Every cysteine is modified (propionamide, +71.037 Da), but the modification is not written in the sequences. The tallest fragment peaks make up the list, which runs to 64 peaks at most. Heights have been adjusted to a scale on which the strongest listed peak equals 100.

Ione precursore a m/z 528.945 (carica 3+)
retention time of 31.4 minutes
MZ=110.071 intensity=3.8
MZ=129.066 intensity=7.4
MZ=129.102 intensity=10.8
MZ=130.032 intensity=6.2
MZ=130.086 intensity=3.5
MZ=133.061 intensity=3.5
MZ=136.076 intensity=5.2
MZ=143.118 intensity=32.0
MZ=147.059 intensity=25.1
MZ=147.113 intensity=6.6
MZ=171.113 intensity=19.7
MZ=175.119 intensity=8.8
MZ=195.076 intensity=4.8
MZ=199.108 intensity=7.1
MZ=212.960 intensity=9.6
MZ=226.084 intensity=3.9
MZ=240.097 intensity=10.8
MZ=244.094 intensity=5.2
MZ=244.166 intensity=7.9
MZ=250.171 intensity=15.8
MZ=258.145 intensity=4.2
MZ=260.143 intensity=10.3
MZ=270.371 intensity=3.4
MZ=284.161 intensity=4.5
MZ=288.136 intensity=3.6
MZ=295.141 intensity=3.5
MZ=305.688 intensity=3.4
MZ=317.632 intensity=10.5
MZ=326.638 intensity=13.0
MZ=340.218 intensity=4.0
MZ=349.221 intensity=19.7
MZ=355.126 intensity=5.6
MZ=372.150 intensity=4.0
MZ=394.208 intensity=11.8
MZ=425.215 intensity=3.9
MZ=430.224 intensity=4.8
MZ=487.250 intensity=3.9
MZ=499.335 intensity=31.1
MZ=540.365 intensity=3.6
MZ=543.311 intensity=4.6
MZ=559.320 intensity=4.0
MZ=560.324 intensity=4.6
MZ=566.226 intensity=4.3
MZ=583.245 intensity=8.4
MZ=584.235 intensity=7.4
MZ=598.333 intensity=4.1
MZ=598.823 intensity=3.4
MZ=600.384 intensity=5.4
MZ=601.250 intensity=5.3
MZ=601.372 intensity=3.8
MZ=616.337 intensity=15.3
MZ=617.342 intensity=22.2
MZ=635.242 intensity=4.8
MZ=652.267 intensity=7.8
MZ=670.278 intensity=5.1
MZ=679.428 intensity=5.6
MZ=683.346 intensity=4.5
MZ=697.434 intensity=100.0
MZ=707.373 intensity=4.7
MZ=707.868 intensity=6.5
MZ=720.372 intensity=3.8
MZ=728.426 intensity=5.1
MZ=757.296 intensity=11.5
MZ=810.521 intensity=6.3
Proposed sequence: QQDQTCIPTPVKR
Confidence in the match: 99%
Modified residues: only the fixed ones
Matched intensity: 52%
Bonds covered: 8 of 12
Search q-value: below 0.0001
Precursor neutral mass: 1583.813 Da
Marked peaks: 171.11 internal PT-CO; 175.12 y1; 199.11 internal PT; 240.10 b2-NH3; 244.09 internal QD; 250.17 y4 2+; 260.14 internal CI-CO; 288.14 internal CI; 340.22 y6-H2O 2+; 349.22 y6 2+; 355.13 b3-NH3; 372.15 b3; 499.34 y4; 543.31 y9 2+; 583.25 b5-H2O; 584.24 b5-NH3; 598.33 y10-H2O 2+; 598.82 y10-NH3 2+; 600.38 y5; 601.25 b5; 679.43 y6-H2O; 697.43 y6; 720.37 y12-NH3 2+; 757.30 b6-H2O; 810.52 y7

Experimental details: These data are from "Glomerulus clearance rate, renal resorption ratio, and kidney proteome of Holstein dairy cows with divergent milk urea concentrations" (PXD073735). The biological material was derived from Bos taurus. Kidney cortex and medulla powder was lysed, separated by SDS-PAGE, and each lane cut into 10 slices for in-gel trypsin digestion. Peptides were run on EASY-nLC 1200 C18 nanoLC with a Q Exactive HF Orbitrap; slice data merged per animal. Sample details: strain: German Holstein; material: kidney cortex and medulla; medium: total mixed ration, 15% crude protein. Cleaved with trypsin. Instrument | Q Exactive HF.